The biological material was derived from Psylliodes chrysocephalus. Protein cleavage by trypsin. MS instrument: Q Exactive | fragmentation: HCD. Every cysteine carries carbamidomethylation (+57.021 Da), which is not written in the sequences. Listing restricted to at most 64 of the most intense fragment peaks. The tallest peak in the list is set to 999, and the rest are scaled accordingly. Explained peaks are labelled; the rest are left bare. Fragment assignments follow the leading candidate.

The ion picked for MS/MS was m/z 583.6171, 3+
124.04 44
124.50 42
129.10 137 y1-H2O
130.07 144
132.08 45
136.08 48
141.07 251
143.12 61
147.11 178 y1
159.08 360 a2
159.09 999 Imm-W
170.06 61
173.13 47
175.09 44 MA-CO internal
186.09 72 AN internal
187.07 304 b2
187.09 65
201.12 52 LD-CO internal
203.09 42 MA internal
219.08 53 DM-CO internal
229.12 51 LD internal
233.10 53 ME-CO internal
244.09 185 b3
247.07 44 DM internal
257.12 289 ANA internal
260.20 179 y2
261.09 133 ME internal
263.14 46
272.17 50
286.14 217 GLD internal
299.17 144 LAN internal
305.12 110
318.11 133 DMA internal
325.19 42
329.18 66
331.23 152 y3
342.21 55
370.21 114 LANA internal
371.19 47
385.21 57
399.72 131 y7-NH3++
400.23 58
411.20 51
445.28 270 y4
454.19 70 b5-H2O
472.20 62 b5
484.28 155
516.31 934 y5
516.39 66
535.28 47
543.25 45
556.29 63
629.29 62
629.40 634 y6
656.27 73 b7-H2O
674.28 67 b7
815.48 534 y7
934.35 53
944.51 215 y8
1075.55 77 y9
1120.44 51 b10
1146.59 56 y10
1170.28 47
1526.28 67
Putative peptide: GEGLDMAMEWLANALK
Probability: 0.99
Mods: none; Matched intensity: 78%; Protein match: ADP-ribosylation factor-like protein 1 (PSYICH_LOCUS6089, A0A9P0CS04); Residues: 162-177; Taxon: Psylliodes chrysocephalus; Measured neutral mass: 1747.829 Da; Residues whose order the peaks leave open: G1-E2, L4-D5